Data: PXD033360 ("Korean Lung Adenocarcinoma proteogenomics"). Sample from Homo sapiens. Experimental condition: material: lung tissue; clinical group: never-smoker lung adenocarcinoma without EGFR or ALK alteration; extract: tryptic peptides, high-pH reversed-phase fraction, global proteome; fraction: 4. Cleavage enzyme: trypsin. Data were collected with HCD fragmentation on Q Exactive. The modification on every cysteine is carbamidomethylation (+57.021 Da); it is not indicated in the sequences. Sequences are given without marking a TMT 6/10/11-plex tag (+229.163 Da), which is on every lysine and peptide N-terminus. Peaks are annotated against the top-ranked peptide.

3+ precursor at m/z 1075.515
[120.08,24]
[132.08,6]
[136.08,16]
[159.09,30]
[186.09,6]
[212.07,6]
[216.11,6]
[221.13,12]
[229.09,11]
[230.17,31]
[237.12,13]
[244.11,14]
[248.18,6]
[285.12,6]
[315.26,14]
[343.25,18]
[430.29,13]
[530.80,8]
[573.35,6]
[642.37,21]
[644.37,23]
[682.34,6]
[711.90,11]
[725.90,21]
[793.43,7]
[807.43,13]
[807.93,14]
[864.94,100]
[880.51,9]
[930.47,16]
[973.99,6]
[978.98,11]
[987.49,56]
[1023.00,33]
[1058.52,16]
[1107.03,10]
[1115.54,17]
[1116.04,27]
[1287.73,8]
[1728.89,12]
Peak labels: 237.12 is y2, 343.25 is b1, 430.29 is b2, 642.37 is b4, 530.80 is b7²⁺, 1287.73 is b9, 644.37 is b9²⁺, 725.90 is b10²⁺, 807.43 is b11²⁺, 1728.89 is b12, 864.94 is b12²⁺, 930.47 is b13²⁺, 987.49 is b14²⁺, 1023.00 is b15²⁺, 1058.52 is b16²⁺, 1115.54 is b17²⁺, 880.51 is b6-NH3, 978.98 is b14-NH3²⁺, 1107.03 is b17-NH3²⁺, 315.26 is a1, 186.09 is int NA, 216.11 is int GW-CO, 229.09 is int NN, 244.11 is int GW, 120.08 is Imm-F, 136.08 is Imm-Y, 159.09 is Imm-W, 230.17 is whole tag, 807.93 is b11²⁺ isotope, 1116.04 is b17²⁺ isotope
Sequence: ISPDRVYINYYDMNAANVGWNNSTFA - very high, 99%
Mods: only the fixed ones | Chemical formula: C142[13C]4H211N36[15N]O44S | Monoisotopic mass: 3223.5236 Da | Bond coverage: 14 of 25 | Taxon: Homo sapiens